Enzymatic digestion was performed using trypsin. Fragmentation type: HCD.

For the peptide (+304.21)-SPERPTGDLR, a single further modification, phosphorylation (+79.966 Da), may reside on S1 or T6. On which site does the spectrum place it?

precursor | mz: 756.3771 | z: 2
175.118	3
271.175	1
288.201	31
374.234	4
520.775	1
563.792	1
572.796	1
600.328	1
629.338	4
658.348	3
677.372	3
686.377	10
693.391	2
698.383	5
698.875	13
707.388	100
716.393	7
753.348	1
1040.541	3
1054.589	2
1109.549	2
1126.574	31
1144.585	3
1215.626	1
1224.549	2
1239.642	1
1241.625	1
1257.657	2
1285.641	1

Localization to S1 is in line with y9^2 at 520.775, y6 at 658.348 and y9 at 1040.541; localization to T6 is not. The site of modification is S1; the peptide is (+304.21)-S(+79.97)PERPTGDLR.

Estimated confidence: 99%
Fragment matches: 175.118 y1, 271.175 y2-NH3, 288.201 y2, 520.775 y9^2, 563.792 b8-H3PO4^2, 600.328 b3-H3PO4, 658.348 y6, 707.388 precursor-H3PO4^2, 1040.541 y9, 1126.574 b8-H3PO4, 1224.549 b8